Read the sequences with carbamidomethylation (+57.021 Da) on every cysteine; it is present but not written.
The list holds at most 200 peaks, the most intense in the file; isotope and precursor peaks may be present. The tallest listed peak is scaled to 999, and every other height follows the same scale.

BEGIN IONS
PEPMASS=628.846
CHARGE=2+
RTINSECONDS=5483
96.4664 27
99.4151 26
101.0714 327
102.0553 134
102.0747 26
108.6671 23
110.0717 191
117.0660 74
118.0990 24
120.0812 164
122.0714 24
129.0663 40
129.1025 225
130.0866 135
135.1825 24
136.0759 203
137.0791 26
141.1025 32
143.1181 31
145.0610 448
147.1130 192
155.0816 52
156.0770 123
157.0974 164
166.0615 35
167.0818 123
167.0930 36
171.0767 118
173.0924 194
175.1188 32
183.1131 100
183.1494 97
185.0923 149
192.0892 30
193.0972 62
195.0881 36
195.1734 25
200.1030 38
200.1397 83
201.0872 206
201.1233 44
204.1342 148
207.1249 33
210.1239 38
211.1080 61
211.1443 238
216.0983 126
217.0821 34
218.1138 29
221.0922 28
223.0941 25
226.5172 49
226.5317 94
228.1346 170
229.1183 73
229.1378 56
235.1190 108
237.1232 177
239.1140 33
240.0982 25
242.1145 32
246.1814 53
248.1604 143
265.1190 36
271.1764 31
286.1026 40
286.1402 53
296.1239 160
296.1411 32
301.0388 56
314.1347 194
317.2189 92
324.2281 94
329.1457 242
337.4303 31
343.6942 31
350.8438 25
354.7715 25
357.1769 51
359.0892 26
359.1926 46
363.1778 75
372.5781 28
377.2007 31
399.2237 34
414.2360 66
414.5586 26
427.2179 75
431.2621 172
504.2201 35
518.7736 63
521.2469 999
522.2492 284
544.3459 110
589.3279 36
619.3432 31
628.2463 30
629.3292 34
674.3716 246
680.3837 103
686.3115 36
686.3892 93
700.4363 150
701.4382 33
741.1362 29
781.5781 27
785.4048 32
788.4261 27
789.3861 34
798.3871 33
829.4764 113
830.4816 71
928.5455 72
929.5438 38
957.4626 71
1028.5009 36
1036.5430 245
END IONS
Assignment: AEQVEGVINLGK (confidence 0.99)
Modifications: none
Matched intensity: 27%
Bond coverage: 9 of 11
Observed mass: 1255.677 Da
Explained peaks: immonium Q at 101.0714 | b3 at 329.1457 | y1-H2O at 129.1025 | b2 at 201.0872 | a2 at 173.0924 | y1 at 147.1130 | y4 at 431.2621 | y7 at 700.4363 | y2 at 204.1342 | y1-NH3 at 130.0866 | immonium E at 102.0553 | y8 at 829.4764 | y5 at 544.3459 | y3 at 317.2189 | y9 at 928.5455 | y8 13C at 830.4816 | y4-NH3 at 414.2360 | internal-VEG at 286.1402 | internal-EQV at 357.1769 | y9 13C at 929.5438 | internal-EGVI at 399.2237 | y7 13C at 701.4382 | immonium Q 13C at 102.0747

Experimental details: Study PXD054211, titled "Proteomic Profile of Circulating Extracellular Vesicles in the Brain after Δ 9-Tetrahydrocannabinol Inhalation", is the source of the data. Organism of origin: Rattus norvegicus. Sample conditions: strain: Wistar; material: cerebrospinal fluid extracellular vesicles; extract: size-exclusion EV isolation, RIPA lysis, tryptic digest. Digestion: trypsin. Run on Q Exactive HF-X.